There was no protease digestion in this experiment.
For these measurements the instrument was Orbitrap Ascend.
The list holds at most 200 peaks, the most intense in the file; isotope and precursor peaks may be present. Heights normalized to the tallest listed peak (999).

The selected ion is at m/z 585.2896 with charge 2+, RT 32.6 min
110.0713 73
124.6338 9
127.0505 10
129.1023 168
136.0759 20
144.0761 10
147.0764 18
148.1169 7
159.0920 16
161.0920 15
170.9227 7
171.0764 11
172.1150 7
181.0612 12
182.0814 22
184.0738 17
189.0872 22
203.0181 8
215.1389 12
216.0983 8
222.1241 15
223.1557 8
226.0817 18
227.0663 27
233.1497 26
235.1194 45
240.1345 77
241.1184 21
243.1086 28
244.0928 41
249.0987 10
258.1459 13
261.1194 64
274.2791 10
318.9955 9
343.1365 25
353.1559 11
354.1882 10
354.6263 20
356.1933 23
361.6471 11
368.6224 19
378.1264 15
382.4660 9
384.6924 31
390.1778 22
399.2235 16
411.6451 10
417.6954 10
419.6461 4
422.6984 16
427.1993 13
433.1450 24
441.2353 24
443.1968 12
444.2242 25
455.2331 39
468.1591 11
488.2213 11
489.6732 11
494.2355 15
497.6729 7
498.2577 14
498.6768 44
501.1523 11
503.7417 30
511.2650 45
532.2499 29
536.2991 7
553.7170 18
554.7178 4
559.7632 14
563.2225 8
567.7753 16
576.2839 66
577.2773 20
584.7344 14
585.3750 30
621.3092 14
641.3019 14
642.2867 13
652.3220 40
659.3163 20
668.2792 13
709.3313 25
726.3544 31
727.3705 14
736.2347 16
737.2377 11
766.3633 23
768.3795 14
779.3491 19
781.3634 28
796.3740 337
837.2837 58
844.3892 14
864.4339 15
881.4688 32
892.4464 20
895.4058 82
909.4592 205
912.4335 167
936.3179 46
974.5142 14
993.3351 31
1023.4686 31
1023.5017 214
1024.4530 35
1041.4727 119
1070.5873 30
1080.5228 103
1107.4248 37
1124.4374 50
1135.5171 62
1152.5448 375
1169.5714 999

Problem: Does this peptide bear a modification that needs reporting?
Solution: Nope.

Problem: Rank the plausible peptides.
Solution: KEWSQHINGA (firm, 99%)

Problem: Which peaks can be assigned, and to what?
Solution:
110.0713  imm H
147.0764  y2
159.0920  imm W
216.0983  internal SQ
240.1345  b2-H2O
241.1184  b2-NH3
243.1086  y3-H2O
244.0928  y3-NH3
258.1459  b2
261.1194  y3
353.1559  internal SQH
356.1933  y4-H2O
390.1778  b6-NH3²⁺
427.1993  b3-NH3
444.2242  b3
455.2331  b7²⁺
494.2355  y5-NH3
503.7417  b8-NH3²⁺
511.2650  y5
532.2499  b9-NH3²⁺
576.2839  p-H2O²⁺
641.3019  b5-H2O
642.2867  b5-NH3
659.3163  b5
709.3313  y7-NH3
726.3544  y7
768.3795  a6
779.3491  b6-NH3
796.3740  b6
881.4688  a7
895.4058  y8-NH3
909.4592  b7
912.4335  y8
1023.4686  y9-H2O
1023.5017  b8
1024.4530  y9-NH3
1041.4727  y9
1080.5228  b9
1169.5714  p